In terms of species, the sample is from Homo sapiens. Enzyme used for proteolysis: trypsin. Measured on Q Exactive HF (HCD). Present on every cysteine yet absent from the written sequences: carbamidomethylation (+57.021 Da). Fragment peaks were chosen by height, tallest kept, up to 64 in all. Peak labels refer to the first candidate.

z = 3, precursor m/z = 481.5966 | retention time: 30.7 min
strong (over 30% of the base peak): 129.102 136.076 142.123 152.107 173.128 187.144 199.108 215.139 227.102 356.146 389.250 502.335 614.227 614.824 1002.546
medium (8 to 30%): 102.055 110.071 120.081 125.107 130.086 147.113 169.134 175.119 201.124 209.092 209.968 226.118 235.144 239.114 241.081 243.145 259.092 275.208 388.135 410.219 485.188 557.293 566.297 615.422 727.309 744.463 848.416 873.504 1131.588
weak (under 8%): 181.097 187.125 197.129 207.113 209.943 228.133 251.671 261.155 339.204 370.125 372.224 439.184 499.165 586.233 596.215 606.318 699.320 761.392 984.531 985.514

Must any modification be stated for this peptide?
No, none.

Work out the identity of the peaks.
102.055 imm(E); 129.102 y1-18; 130.086 y1-17; 147.113 y1; 187.144 a2; 197.129 b2-18; 215.139 b2; 251.671 y4^2; 275.208 y2; 356.146 internal PEE; 370.125 internal EEE-18; 372.224 y3-17; 388.135 internal EEE; 389.250 y3; 410.219 y10^3; 485.188 internal PEEE; 502.335 y4; 557.293 y9-18^2; 566.297 y9^2; 614.227 internal PEEEE; 614.824 y10^2; 615.422 y5; 699.320 b6; 744.463 y6; 873.504 y7; 984.531 y8-18; 985.514 y8-17; 1002.546 y8; 1131.588 y9

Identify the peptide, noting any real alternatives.
LTPEEEEILNKK (0.99)